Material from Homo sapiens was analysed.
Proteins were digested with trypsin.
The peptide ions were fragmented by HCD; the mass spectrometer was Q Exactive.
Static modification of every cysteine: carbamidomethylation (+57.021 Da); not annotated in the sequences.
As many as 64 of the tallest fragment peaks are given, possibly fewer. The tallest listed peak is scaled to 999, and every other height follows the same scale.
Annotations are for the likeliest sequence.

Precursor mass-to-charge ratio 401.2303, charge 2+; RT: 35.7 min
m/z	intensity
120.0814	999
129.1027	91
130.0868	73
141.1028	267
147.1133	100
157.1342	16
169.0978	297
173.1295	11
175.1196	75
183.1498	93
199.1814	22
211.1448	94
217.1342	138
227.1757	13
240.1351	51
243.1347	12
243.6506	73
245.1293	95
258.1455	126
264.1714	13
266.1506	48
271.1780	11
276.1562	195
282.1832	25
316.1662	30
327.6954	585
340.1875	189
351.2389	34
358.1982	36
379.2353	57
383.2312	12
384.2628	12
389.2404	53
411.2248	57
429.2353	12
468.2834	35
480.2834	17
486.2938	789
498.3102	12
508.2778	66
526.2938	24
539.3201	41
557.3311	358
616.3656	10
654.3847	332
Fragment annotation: 147.1133 y1+, 276.1562 y2+, 389.2404 y3+, 486.2938 y4+, 243.6506 y4++, 557.3311 y5+, 654.3847 y6+, 327.6954 y6++, 245.1293 b2+, 316.1662 b3+, 129.1027 y1-H2O+, 130.0868 y1-NH3+, 258.1455 y2-H2O+, 468.2834 y4-H2O+, 539.3201 y5-H2O+, 217.1342 a2+, 141.1028 PA-CO internal, 169.0978 PA internal, 183.1498 PI-CO internal, 211.1448 PI internal, 243.1347 IE internal, 266.1506 PAP internal, 282.1832 API internal, 340.1875 PIE internal, 379.2353 PAPI internal, 411.2248 APIE internal, 508.2778 PAPIE internal, 120.0814 Imm-F
ID: FPAPIEK 0.99
Modified residues: none
Calculated monoisotopic mass: 800.4432 Da
Matched intensity: 93%
Cleavages seen: 6 of 6
Observed mass: 800.446 Da
Cleavage: one end was not made by the enzyme
Residues whose order the peaks leave open: none